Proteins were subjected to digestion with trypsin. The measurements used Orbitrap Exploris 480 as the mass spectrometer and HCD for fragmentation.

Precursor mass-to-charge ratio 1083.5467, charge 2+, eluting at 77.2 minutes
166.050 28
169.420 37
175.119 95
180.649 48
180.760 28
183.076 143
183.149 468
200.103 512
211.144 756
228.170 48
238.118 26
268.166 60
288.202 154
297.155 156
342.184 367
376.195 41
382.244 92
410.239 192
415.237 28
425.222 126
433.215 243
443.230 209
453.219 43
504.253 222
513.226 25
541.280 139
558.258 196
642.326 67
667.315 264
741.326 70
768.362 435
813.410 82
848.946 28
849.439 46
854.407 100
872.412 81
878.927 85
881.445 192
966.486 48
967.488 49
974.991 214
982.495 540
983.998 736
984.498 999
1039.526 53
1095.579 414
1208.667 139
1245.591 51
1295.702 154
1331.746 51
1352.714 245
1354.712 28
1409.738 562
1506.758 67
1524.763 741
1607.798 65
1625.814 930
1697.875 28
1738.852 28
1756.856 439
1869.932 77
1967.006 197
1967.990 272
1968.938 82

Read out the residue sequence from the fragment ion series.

With m/z 1083.5467 and charge 2+, the precursor has a neutral mass of 2165.079 Da.

Stepping through the y ions from the C-terminus, beginning from water plus a proton (19.018):
y1 175.119: +156.101 = R
y3 376.195: +201.076 = a mass that would fit N + S
y4 433.215: +57.020 = G
y5 504.253: +71.038 = A
y6 667.315: +163.062 = Y
y7 768.362: +101.047 = T
y8 881.445: +113.083 = L/I
y9 982.495: +101.050 = T
y10 1095.579: +113.084 = L/I
y11 1208.667: +113.088 = L/I
y12 1295.702: +87.035 = S
y13 1352.714: +57.012 = G
y14 1409.738: +57.024 = G
y15 1524.763: +115.025 = perhaps D
y16 1625.814: +101.051 = T
y17 1756.856: +131.042 = M
y18 1869.932: +113.076 = L/I
MH+ exceeds the last y ion by 296.15, corresponding to unidentified residues

b-ion ladder, read starting at the N-terminus, from a single proton (1.007):
b2 200.103: +199.096 = a mass that would fit A + Q
b3 297.155: +97.052 = P
b4 410.239: +113.084 = L/I
b5 541.280: +131.041 = M
b6 642.326: +101.046 = T

These singly charged ions give only part of the sequence: <199.096>PLMT<115.025>GGSLLTLTYAG<201.076>R. L stands for leucine or isoleucine, which have the same mass.

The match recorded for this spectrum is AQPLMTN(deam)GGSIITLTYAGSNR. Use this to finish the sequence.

199.096 Da is AQ, whose residues add up to 199.096.
115.025 Da is N(deam), whose residues add up to 115.027.
201.076 Da is SN, whose residues add up to 201.075.
Peptide mass: 2165.079 Da (calculated).

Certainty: 0.99
Matched peaks:
  175.119 y1
  183.076 b2-NH3
  183.149 int. PL-CO
  200.103 b2
  211.144 int. PL
  297.155 b3
  342.184 int. PLM
  376.195 y3
  382.244 a4
  410.239 b4
  433.215 y4
  443.230 int. PLMT
  504.253 y5
  541.280 b5
  558.258 int. PLMTN(deam)
  642.326 b6
  667.315 y6
  768.362 y7
  813.410 y16²⁺
  878.927 y17²⁺
  881.445 y8
  974.991 y19-H2O²⁺
  982.495 y9
  983.998 y19²⁺
  984.498 y19²⁺ M+1
  1095.579 y10
  1208.667 y11
  1295.702 y12
  1352.714 y13
  1409.738 y14
  1506.758 y15-H2O
  1524.763 y15
  1607.798 y16-H2O
  1625.814 y16
  1738.852 y17-H2O
  1756.856 y17
  1869.932 y18
  1967.006 y19